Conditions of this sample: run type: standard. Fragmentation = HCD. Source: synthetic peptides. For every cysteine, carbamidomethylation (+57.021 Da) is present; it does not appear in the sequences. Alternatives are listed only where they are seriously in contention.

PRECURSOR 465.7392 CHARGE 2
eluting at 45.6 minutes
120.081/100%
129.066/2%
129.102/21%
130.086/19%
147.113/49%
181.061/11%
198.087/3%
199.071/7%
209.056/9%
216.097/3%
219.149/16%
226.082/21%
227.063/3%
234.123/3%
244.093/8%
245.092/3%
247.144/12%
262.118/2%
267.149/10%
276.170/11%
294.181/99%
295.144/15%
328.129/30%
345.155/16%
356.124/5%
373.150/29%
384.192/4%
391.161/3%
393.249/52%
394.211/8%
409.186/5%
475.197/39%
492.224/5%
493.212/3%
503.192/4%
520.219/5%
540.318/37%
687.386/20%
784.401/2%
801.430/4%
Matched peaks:
y(1) +K	147.113
y(2) +F	294.181
y(3) +V	393.249
y(4) +F	540.318
y(5) +F	687.386
y(6) +N	801.430
b(2) +EN	244.093
b(3) +F	391.161
y(1)-H2O	129.102
y(1)-NH3	130.086
y(2)-H2O	276.170
y(6)-NH3	784.401
b(2)-H2O	226.082
b(2)-NH3	227.063
b(3)-H2O	373.150
b(4)-H2O	520.219
a(2)	216.097
int(FV-CO)	219.149
int(NF-CO)	234.123
int(FV)	247.144
int(NF)	262.118
int(FF-CO)	267.149
int(FF)	295.144
int(FFV)	394.211
int(NFF)	409.186
Imm-F	120.081
Peptide matches:
* ENFFVFK, probability 0.99
Mods: none | Formula: C47H63N9O11 | Calculated monoisotopic mass: 929.4647 Da | Error: -0.9 ppm | Matched intensity: 80%